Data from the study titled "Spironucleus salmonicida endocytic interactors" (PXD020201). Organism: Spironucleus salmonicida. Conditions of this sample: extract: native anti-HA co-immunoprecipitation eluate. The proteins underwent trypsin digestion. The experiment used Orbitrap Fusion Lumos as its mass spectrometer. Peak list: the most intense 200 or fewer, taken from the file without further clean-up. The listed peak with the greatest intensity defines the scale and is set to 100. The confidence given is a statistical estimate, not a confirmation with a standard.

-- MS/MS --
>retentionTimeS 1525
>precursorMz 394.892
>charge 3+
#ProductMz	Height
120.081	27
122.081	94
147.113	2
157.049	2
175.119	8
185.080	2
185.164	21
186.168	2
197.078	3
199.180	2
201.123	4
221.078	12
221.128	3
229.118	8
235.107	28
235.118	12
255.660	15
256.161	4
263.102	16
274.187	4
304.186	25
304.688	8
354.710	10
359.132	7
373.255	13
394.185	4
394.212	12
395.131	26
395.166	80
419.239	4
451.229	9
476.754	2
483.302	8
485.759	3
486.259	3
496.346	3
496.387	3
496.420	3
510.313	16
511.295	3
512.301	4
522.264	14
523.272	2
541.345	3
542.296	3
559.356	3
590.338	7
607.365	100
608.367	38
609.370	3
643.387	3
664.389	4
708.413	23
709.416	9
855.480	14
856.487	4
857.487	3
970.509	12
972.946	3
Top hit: VLDFTPHVVR
Chance of being right: 0.99
Next best: none
Modifications: none | Formula: C55H87N15O14 | Calculated mass: 1181.6557 Da | Explained intensity: 59% | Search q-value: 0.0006 | From protein: Intraflagellar transport protein 140 (SS50377_13118, V6LQJ6) | Residues whose order the peaks leave open: none
Fragment matches: 175.119 is y1 | 274.187 is y2 | 373.255 is y3 | 510.313 is y4 | 255.660 is y4^2 | 607.365 is y5 | 304.186 is y5^2 | 708.413 is y6 | 354.710 is y6^2 | 855.480 is y7 | 970.509 is y8 | 485.759 is y8^2 | 542.296 is y9^2 | 590.338 is y5-NH3 | 419.239 is y7-H2O^2 | 476.754 is y8-H2O^2 | 185.164 is a2 | 201.123 is internal LD-CO | 229.118 is internal LD | 235.107 is internal DF-CO | 235.118 is internal PH | 263.102 is internal DF | 120.081 is F immonium | 186.168 is a2 M+1 | 256.161 is y4^2 M+1 | 304.688 is y5^2 M+1 | 486.259 is y8^2 M+1 | 608.367 is y5 M+1 | 609.370 is y5 M+2 | 709.416 is y6 M+1 | 856.487 is y7 M+1 | 857.487 is y7 M+2